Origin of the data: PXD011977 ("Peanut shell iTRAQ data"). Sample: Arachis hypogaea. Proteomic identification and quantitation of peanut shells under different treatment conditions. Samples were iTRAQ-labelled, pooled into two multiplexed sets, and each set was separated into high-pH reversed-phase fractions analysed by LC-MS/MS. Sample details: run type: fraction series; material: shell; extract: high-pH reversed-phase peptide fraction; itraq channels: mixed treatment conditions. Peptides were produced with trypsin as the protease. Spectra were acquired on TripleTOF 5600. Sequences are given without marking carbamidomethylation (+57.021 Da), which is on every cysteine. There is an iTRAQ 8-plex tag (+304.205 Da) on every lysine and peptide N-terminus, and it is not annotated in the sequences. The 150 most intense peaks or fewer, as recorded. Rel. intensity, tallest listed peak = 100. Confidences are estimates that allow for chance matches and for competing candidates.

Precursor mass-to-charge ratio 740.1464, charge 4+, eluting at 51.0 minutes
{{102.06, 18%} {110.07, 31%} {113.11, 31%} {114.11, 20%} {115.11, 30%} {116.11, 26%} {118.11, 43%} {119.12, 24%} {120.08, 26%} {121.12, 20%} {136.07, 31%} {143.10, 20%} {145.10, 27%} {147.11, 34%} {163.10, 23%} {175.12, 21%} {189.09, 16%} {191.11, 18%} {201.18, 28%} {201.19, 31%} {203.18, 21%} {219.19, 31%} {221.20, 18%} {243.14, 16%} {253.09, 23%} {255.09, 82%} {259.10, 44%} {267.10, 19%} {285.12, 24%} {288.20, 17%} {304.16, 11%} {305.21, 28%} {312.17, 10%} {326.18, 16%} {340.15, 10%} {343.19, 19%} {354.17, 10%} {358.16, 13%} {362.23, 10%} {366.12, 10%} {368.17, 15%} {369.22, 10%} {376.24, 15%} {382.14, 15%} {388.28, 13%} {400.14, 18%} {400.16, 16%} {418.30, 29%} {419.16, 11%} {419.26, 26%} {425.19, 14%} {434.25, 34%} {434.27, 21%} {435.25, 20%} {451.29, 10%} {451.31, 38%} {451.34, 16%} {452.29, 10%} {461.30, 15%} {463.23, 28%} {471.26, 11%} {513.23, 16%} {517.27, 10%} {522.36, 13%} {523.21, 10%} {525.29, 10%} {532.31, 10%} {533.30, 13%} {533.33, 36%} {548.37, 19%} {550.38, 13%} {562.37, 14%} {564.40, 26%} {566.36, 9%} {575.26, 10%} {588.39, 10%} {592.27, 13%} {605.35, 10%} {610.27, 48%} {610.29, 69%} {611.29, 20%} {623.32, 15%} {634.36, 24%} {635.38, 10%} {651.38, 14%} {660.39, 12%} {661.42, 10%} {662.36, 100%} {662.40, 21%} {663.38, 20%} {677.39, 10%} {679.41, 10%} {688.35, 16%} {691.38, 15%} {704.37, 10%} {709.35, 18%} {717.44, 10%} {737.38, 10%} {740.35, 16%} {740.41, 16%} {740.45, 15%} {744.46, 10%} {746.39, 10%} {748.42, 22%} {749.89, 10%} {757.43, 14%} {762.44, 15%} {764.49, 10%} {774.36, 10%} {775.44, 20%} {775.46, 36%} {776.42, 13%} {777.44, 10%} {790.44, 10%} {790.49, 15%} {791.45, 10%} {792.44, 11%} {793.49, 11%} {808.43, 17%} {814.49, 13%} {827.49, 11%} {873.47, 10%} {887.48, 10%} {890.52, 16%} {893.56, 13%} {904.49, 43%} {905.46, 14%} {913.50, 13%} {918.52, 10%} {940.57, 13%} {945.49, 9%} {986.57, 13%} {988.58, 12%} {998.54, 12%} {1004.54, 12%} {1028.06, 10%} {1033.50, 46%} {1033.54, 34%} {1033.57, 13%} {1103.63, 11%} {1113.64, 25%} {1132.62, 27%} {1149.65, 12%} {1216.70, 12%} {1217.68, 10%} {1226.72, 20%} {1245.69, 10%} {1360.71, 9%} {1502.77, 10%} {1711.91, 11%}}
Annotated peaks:
* 285.12 = y2 +HE
* 400.14 = y3 +D
* 513.23 = y4 +L
* 610.29 = y5 +P
* 709.35 = y6 +V
* 808.43 = y7 +V
* 533.30 = y11(3+)
* 913.50 = y13(2+) +ID
* 434.25 = b1 +E
* 533.33 = b2 +V
* 662.36 = b3 +E
* 775.46 = b4 +I
* 904.49 = b5 +E
* 1033.54 = b6 +E
* 1132.62 = b7 +V
* 1245.69 = b8 +I
* 1360.71 = b9 +D
* 592.27 = y5-18
* 790.44 = y11-18(2+)
* 757.43 = b4-18
* 634.36 = a3
* 358.16 = internal EEV
* 463.23 = internal PLDH
* 661.42 = internal VKE
* 102.06 = imm. E
* 110.07 = imm. H
* 305.21 = intact tag
* 113.11 = reporter
* 114.11 = reporter
* 115.11 = reporter
* 116.11 = reporter
* 118.11 = reporter
* 119.12 = reporter
* 121.12 = reporter
* 435.25 = b1+i
* 611.29 = y5+i
ID: EVEIEEVIDVKEEVVPLDHE
Estimated probability: 99%
Elemental formula: C117[13C]14H213N29[15N]2O45
Calculated mass: 2956.5742 Da
Error: -6.0 ppm
Matched intensity: 33%
Cleavages seen: 15 of 19
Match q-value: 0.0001
Order not shown by the fragments: V10-E13, H19-E20